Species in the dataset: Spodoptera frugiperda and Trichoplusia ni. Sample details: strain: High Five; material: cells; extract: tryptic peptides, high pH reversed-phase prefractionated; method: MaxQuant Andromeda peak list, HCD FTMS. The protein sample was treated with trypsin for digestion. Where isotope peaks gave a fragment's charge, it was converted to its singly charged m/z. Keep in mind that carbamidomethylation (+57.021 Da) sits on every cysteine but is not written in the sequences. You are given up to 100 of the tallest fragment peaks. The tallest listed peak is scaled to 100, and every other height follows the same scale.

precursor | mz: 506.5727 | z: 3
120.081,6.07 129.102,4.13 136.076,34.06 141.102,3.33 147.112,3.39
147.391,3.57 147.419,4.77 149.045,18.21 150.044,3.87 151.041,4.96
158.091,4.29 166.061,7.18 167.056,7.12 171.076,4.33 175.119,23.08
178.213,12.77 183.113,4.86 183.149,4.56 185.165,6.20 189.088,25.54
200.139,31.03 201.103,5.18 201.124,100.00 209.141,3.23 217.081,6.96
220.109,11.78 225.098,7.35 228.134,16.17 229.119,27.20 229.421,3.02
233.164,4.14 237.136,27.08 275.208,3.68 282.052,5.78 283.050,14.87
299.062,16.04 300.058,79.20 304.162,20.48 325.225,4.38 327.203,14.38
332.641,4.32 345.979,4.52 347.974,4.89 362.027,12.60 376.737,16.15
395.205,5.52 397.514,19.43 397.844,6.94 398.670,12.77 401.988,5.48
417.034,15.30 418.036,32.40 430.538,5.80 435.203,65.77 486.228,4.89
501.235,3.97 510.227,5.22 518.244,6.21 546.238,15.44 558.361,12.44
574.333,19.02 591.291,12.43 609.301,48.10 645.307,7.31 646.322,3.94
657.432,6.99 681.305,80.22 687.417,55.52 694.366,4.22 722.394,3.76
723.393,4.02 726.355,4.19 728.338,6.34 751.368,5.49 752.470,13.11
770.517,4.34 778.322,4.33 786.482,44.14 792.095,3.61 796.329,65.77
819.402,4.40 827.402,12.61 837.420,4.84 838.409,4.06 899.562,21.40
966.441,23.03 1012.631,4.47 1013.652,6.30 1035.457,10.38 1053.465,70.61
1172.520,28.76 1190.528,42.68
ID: DIVHSGLDYT(-18.01)MER
Conf.: 90%
Mods: dehydration on T10
Monoisotopic mass: 1516.6980 Da
Mass error: -1.2 ppm
Share of listed intensity explained: 52%
Backbone bonds with an ion: 11 of 12
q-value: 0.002
Neutral mass: 1516.696 Da
Order not shown by the fragments: D1-I2
Assignments: [(136.076, "immonium Y"), (158.091, "y1-NH3"), (175.119, "y1"), (201.124, "a2"), (209.141, "int(VH-CO)"), (225.098, "int(HS)"), (229.119, "b2"), (237.136, "int(VH)"), (304.162, "y2"), (332.641, "y5-NH3²⁺"), (395.205, "int(HSGL)"), (397.514, "y10³⁺"), (398.670, "y6²⁺"), (430.538, "y11³⁺"), (435.203, "y3"), (518.244, "y4"), (591.291, "b6-H2O"), (609.301, "b6"), (645.307, "y11²⁺"), (681.305, "y5"), (722.394, "b7"), (778.322, "y6-H2O"), (796.329, "y6"), (819.402, "b8-H2O"), (837.420, "b8"), (966.441, "y8"), (1035.457, "y9-H2O"), (1053.465, "y9"), (1172.520, "y10-H2O"), (1190.528, "y10")]